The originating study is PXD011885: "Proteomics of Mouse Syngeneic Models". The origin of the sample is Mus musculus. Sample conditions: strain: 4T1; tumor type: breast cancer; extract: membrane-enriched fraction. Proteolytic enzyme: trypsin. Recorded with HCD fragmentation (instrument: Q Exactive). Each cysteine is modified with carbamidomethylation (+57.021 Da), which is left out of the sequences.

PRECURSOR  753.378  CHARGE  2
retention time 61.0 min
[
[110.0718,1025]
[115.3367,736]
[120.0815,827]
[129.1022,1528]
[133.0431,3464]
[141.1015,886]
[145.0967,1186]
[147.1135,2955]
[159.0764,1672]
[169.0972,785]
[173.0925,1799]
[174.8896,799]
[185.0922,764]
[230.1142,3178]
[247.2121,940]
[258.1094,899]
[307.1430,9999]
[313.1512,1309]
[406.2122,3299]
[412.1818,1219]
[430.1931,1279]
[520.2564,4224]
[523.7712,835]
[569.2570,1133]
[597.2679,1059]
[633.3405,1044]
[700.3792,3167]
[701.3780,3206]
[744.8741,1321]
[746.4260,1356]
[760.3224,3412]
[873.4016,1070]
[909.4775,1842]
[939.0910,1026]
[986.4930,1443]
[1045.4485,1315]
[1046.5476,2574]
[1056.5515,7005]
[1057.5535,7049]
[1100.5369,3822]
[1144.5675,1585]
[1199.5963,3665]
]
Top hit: TGATEHYLINVCK
Reliability: firm, 99%
Mods: only the fixed ones | Molecular formula: C65H104N18O21S | Intensity explained: 63% | Backbone bonds with an ion: 10 of 12 | Taxon: Mus musculus | Precursor neutral mass: 1504.741 Da
Identified fragments:
m/z 110.0718: imm. H
m/z 129.1022: y1-H2O
m/z 133.0431: imm. C(cam)
m/z 145.0967: internal-AT-CO
m/z 147.1135: y1
m/z 159.0764: b2
m/z 173.0925: internal-AT
m/z 230.1142: b3
m/z 307.1430: y2
m/z 313.1512: b4-H2O
m/z 406.2122: y3
m/z 520.2564: y4
m/z 523.7712: y8 2+
m/z 597.2679: b6
m/z 633.3405: y5
m/z 744.8741: precursor-NH3 2+
m/z 746.4260: y6
m/z 760.3224: b7
m/z 873.4016: b8
m/z 909.4775: y7
m/z 986.4930: b9
m/z 1046.5476: y8
m/z 1100.5369: b10
m/z 1199.5963: b11